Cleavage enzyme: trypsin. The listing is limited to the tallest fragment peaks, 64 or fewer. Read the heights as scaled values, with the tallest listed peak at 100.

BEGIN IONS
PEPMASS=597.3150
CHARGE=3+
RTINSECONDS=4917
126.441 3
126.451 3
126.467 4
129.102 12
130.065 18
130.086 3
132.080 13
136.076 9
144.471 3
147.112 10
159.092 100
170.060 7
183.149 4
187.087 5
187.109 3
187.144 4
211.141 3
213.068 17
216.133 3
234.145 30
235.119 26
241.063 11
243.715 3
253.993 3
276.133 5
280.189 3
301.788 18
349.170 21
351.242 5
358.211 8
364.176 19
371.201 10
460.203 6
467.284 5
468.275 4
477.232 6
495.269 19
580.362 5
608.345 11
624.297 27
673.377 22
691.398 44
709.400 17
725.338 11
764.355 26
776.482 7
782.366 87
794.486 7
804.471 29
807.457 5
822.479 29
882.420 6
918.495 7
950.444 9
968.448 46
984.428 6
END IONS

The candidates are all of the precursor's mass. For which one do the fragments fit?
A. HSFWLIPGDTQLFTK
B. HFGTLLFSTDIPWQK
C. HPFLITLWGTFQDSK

(C)
Matched b and y ions by option: 1 for A, 1 for B and 13 for C.

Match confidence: secure
Matched peaks: 147.112 y1, 234.145 y2, 349.170 y3, 477.232 y4, 624.297 y5, 725.338 y6, 782.366 y7, 968.448 y8, 235.119 b2, 495.269 b4, 608.345 b5, 709.400 b6, 822.479 b7, 129.102 y1-H2O, 130.086 y1-NH3, 216.133 y2-H2O, 460.203 y4-NH3, 764.355 y7-H2O, 950.444 y8-H2O, 364.176 b3-H2O, 691.398 b6-H2O, 804.471 b7-H2O, 580.362 a5, 794.486 a7, 276.133 internal FQ, 358.211 internal PFL, 159.092 immonium W